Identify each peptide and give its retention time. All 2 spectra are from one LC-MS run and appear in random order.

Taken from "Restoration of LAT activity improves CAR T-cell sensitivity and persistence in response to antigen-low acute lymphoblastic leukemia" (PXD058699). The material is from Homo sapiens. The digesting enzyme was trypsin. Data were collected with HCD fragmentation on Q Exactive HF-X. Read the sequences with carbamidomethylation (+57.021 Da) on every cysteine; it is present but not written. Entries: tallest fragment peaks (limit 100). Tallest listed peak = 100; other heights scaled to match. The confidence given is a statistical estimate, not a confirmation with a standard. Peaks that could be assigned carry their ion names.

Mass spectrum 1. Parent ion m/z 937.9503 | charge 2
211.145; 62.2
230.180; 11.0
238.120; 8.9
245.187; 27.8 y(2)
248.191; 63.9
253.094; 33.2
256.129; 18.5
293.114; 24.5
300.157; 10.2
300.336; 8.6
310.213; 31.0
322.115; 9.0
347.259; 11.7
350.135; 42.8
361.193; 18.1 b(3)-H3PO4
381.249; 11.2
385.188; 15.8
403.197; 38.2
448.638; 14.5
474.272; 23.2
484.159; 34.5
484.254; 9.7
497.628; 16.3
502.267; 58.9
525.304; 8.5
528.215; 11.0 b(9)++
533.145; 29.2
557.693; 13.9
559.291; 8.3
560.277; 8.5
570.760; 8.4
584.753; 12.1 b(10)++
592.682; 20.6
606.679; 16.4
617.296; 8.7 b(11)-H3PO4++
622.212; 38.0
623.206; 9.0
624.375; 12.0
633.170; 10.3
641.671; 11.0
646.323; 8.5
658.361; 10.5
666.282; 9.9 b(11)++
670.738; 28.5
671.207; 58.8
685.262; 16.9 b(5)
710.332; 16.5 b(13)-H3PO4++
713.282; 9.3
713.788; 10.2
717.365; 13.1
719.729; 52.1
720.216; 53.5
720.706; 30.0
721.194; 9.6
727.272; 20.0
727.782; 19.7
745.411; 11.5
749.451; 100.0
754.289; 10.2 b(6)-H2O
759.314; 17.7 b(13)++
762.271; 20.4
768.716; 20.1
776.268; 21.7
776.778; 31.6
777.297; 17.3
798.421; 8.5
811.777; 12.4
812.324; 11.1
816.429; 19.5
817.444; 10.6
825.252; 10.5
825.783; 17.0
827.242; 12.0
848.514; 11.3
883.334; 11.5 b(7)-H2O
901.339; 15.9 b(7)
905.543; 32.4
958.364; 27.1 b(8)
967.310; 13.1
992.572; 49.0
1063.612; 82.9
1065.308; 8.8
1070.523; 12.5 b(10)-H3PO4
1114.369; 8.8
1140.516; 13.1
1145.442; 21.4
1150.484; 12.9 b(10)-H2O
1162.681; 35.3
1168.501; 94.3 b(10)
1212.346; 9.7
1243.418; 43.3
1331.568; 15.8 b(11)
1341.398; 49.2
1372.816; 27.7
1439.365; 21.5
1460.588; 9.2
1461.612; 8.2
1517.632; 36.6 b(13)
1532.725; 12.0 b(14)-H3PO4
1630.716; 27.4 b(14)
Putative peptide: R[Label:13C(6)]ES[Phospho]PESEGPIYEGLIL, probability 99%
Eluted at 116.8 min

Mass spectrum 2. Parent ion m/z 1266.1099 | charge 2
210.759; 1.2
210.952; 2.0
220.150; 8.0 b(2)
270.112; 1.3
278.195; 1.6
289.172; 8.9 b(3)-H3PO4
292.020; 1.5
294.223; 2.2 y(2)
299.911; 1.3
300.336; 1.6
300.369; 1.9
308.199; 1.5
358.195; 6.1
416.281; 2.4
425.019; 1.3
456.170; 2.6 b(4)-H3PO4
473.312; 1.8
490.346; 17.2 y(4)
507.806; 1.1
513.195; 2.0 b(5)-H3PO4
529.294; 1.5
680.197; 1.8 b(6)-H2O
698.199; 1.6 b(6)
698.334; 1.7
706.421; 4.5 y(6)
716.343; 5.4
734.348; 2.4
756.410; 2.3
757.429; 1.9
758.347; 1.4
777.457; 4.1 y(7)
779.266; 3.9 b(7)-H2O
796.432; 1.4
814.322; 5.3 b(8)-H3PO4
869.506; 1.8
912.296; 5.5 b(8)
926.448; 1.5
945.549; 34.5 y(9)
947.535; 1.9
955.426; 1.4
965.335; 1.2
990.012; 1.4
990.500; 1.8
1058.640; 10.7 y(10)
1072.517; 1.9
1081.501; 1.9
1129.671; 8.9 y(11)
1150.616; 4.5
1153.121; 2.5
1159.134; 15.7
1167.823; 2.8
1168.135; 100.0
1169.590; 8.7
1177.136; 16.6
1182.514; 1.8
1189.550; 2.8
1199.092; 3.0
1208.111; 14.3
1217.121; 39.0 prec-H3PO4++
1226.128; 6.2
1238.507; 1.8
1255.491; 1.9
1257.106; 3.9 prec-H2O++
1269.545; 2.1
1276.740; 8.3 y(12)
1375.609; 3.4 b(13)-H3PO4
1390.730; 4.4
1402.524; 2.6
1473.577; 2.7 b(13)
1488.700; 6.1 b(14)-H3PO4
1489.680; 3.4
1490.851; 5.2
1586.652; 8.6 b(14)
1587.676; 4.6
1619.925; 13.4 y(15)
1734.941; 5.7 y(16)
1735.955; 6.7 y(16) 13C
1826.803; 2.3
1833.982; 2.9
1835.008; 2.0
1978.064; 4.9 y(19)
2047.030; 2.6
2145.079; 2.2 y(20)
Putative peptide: R[Label:13C(6)]GS[Phospho]S[Phospho]GSVDETLFALPAASEPVIR[Label:13C(6)], probability 99%
Eluted at 118.4 min